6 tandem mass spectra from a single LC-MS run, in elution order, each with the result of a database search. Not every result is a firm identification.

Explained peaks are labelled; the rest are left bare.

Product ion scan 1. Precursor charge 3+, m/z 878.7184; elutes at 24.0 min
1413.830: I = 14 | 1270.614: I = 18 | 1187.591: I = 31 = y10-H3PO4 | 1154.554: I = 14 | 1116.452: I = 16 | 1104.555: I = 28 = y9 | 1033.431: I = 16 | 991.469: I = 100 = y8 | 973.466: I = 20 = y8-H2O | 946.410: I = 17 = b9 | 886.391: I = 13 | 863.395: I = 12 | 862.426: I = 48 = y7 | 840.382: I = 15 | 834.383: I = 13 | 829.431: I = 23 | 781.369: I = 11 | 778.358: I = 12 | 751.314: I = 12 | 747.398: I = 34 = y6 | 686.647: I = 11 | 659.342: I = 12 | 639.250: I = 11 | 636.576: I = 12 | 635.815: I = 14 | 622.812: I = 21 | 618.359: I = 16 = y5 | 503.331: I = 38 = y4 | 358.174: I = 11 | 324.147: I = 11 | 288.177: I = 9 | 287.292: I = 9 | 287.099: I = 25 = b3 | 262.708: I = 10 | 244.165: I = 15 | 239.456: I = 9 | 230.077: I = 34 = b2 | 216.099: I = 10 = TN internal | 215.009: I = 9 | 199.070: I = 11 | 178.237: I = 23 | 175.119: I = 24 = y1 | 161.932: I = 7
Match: NDGVKESSESTNTT[+79.9663]IEDEDTKVR - doubtful, 30%; else NDGVKESSES[+79.9663]TNTTIEDEDTKVR - doubtful, 25%; else NDGVKESSEST[+79.9663]NTTIEDEDTKVR - doubtful, 20%; else NDGVKESSESTNT[+79.9663]TIEDEDTKVR - doubtful, 15%
Same sequence; the site is what is uncertain.

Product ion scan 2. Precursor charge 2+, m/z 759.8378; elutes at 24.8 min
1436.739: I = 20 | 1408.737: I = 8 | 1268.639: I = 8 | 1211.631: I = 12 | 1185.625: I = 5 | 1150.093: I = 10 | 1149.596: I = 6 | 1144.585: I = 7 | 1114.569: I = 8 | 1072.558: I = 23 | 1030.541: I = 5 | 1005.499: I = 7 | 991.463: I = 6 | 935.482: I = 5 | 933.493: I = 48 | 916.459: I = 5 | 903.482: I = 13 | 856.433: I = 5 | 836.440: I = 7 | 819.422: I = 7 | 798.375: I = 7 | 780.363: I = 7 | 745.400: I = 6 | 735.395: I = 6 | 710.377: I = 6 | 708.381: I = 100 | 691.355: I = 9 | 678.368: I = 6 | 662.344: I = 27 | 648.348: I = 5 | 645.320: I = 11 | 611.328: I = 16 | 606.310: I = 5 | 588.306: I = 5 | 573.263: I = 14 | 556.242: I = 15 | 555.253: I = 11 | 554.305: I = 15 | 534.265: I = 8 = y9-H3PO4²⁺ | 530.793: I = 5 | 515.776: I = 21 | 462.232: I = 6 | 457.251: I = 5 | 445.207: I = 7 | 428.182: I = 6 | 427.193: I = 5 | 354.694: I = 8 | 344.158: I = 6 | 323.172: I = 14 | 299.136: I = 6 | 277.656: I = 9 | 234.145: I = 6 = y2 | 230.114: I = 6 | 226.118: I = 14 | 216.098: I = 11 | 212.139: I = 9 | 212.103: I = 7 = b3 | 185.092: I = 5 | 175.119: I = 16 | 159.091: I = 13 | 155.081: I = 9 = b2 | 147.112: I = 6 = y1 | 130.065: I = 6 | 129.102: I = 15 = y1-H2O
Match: GPGAAS[+79.9663]EHQQEISK - doubtful, 35%; else GPGAASEHQQEIS[+79.9663]K - doubtful, 15%
Same sequence; the site is what is uncertain.
Probable co-eluting peptide: QTSQQPAGPPAQQRPPPQGGPPQPGPGPQR (4+, m/z 760.39): 175.119 y1, 230.114 b2, 445.207 b4, 457.251 y4, 554.305 y5, 573.263 b5, 611.328 y6, 708.381 y7, 798.375 b8, 836.440 y8, 933.493 y9, 1030.541 y10, 1144.585 y12

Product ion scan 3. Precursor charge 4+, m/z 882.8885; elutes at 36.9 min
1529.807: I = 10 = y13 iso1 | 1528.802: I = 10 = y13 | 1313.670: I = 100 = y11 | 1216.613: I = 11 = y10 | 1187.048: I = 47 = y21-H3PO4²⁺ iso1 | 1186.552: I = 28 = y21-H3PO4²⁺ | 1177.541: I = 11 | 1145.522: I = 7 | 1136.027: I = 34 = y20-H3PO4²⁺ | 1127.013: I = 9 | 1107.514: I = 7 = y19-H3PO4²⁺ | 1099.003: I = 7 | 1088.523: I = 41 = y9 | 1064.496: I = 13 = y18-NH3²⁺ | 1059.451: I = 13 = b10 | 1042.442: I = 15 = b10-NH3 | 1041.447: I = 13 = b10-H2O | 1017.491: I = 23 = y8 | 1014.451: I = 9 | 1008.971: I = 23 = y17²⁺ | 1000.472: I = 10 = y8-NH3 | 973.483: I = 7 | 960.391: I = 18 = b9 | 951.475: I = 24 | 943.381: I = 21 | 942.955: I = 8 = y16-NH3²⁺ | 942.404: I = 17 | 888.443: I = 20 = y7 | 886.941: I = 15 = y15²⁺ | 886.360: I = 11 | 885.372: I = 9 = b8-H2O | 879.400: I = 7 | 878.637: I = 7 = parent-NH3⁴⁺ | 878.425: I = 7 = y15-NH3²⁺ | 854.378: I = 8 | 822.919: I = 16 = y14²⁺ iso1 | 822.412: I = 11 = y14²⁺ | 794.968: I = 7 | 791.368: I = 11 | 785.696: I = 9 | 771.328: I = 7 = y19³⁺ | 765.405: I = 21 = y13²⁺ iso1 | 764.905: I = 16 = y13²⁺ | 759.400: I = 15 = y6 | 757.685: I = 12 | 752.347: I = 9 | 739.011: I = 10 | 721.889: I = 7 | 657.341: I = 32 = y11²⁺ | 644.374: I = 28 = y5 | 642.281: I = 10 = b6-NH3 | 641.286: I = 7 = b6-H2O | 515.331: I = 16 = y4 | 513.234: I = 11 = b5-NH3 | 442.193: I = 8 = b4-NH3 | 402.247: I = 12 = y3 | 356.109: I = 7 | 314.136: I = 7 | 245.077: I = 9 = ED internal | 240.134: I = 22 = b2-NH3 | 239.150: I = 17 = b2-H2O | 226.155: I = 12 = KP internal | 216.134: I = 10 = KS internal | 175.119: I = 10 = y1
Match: QKSDAEEDGVTGS[+79.9663]QDEEDSKPKAEEDEILNR - confident, 98%
Molecular formula: C138H223N40O66P
Theoretical neutral mass: 3527.5061 Da

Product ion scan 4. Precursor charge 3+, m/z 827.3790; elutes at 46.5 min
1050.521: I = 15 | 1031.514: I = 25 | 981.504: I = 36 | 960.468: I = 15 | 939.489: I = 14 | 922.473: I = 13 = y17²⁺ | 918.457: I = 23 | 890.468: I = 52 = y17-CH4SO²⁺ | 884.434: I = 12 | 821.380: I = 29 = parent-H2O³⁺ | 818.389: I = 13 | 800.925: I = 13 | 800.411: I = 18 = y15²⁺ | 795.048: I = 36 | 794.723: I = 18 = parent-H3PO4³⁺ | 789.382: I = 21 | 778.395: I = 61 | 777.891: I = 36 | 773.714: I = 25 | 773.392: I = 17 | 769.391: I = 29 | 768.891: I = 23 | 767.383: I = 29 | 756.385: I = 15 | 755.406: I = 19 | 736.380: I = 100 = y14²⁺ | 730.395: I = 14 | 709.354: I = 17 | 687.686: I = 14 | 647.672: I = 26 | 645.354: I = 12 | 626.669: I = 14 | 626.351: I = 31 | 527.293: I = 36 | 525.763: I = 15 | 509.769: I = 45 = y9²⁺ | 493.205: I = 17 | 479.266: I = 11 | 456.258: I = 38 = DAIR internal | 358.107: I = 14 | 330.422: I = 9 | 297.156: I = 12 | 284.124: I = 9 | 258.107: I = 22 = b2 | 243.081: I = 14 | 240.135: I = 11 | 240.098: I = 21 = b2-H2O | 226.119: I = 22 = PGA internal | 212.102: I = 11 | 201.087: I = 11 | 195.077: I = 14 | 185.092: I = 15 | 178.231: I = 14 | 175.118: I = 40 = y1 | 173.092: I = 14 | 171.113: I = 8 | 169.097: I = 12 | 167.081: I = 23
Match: EQDS[+79.9663]PPM[+15.9949]KPGALDAIREETGSR - fairly confident, 90%
Molecular formula: C98H163N30O41PS
Theoretical neutral mass: 2479.1050 Da

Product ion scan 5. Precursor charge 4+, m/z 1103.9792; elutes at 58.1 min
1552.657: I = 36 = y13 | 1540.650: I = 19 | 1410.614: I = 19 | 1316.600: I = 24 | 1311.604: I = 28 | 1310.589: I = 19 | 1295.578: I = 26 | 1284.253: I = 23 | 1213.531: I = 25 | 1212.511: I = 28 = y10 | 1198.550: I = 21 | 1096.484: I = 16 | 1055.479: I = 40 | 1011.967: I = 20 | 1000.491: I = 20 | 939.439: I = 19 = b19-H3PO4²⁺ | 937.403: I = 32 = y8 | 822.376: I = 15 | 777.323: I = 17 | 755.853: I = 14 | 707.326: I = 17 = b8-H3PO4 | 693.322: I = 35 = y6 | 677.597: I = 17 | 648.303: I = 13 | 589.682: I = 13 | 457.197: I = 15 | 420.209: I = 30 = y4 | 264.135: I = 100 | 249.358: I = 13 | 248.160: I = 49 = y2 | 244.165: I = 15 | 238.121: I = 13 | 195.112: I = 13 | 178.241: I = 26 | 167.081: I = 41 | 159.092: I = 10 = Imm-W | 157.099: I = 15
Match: MAS[+79.9663]PPPSGPPSAAHTPFHQSPVEEKSEPQDFQEDSWGDTK - doubtful, 20%; else MASPPPSGPPSAAHT[+79.9663]PFHQSPVEEKSEPQDFQEDSWGDTK - doubtful, 15%; else MASPPPSGPPSAAHTPFHQS[+79.9663]PVEEKSEPQDFQEDSWGDTK - doubtful, 10%; else MASPPPS[+79.9663]GPPSAAHTPFHQSPVEEKSEPQDFQEDSWGDTK - doubtful, 5%
Same sequence; the site is what is uncertain.

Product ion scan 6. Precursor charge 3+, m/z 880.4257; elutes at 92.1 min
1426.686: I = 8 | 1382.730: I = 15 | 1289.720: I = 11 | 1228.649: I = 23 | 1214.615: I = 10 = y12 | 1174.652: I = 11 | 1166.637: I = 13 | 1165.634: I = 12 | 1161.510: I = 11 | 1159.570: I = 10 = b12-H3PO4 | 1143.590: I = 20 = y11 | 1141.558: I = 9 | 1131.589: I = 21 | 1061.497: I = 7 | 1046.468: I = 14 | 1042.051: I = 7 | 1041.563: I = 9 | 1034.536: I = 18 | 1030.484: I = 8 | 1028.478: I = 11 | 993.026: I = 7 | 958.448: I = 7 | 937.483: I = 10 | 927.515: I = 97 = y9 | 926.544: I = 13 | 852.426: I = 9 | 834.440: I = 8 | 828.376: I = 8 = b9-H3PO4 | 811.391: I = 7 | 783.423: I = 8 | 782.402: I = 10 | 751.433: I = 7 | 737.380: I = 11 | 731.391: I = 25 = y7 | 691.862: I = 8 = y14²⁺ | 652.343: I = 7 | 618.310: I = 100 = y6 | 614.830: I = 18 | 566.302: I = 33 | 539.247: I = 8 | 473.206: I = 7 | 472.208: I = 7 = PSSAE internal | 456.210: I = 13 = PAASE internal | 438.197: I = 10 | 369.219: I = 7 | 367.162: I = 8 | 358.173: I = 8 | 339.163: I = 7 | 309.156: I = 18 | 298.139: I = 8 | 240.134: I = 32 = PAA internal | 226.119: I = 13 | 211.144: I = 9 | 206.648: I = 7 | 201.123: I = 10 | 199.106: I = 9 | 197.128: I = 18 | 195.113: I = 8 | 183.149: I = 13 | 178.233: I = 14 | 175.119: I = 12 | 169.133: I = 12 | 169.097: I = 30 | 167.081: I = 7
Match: GSGS[+79.9663]VDETLFALPAASEPVIPSSAEK - tentative, 40%; else GS[+79.9663]GSVDETLFALPAASEPVIPSSAEK - doubtful, 25%; else GSGSVDET[+79.9663]LFALPAASEPVIPSSAEK - doubtful, 25%
Same sequence; the site is what is uncertain.

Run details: Organism(s): Mus musculus. Mice were injected in the cortex or striatum with mouse alpha-synuclein preformed fibrils (PFFs) or monomeric alpha-synuclein as control to model early synucleinopathy. Phosphoproteomics of sensorimotor cortex homogenates 3 months post-injection compares PFF- versus monomer-injected animals for each injection site. Conditions of this sample: strain: C57; material: sensorimotor cortex homogenate; treatment: monomeric alpha-synuclein (control); time: 3 months post-injection; extract: phosphopeptide enrichment (PolyMAC). Proteolysis: trypsin. Instrument and fragmentation method: Orbitrap Fusion Lumos, HCD.